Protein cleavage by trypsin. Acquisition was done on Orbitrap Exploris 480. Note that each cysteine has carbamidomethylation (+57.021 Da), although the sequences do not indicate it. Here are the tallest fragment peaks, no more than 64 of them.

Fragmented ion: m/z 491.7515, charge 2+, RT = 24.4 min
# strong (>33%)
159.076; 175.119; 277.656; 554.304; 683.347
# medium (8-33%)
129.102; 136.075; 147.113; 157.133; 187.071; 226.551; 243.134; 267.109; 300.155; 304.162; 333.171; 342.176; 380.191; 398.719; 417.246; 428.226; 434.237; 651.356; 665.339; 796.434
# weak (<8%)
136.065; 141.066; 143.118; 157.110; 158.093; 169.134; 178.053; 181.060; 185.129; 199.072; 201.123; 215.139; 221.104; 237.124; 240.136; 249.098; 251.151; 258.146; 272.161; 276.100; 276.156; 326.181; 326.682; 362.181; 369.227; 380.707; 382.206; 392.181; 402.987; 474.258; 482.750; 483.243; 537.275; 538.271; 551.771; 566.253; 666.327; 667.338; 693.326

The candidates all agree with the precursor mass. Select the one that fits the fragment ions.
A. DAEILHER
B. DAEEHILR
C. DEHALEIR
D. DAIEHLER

Candidate D: DAIEHLER. Counting the matched b and y ions gives 8 for A, 5 for B, 4 for C and 13 for D.

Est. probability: 0.99
Fragment annotation:
157.110 y1-H2O
157.133 int AI-CO
158.093 y1-NH3
159.076 a2
175.119 y1
185.129 int AI
187.071 b2
215.139 int IE-CO
243.134 int IE
249.098 int EH-H2O
251.151 int HL
267.109 int EH
272.161 a3
277.656 y4²⁺
300.155 b3
304.162 y2
333.171 y5-H2O²⁺
342.176 y5²⁺
362.181 int IEH-H2O
380.191 int IEH
398.719 y6²⁺
417.246 y3
434.237 y7²⁺
482.750 precursor-H2O²⁺
537.275 y4-NH3
554.304 y4
566.253 b5
665.339 y5-H2O
666.327 y5-NH3
683.347 y5
796.434 y6